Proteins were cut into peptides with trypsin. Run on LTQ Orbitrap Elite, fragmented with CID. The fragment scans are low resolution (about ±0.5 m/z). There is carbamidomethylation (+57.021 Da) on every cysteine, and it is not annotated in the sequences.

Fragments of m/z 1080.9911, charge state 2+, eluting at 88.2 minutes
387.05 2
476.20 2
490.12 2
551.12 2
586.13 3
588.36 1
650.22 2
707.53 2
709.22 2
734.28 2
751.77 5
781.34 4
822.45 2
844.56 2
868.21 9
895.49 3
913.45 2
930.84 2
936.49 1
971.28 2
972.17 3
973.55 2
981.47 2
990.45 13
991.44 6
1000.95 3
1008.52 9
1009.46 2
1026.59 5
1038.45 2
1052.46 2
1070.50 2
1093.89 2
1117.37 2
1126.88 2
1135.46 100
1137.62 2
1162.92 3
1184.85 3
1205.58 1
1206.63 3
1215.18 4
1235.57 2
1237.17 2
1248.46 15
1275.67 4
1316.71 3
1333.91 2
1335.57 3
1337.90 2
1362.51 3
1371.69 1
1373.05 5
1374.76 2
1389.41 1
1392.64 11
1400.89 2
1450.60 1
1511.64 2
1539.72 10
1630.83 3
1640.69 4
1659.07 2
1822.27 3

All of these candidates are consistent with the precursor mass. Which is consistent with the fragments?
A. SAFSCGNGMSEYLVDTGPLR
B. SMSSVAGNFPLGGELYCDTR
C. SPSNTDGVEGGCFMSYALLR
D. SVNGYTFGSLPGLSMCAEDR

D (SVNGYTFGSLPGLSMCAEDR). b and y ions matched in the spectrum: 2 for A, 5 for B, 2 for C and 16 for D.

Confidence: 99%
Annotation: y5 = 650.22; y6 = 781.34; y7 = 868.21; y9 = 1038.45; y10 = 1135.46; y11 = 1248.46; y12 = 1335.57; y13 = 1392.64; y14 = 1539.72; y15 = 1640.69; b10 = 1026.59; b15 = 1511.64; y10-18 = 1117.37; b9-18 = 895.49; b10-18 = 1008.52; b13-18 = 1275.67; b14-18 = 1362.51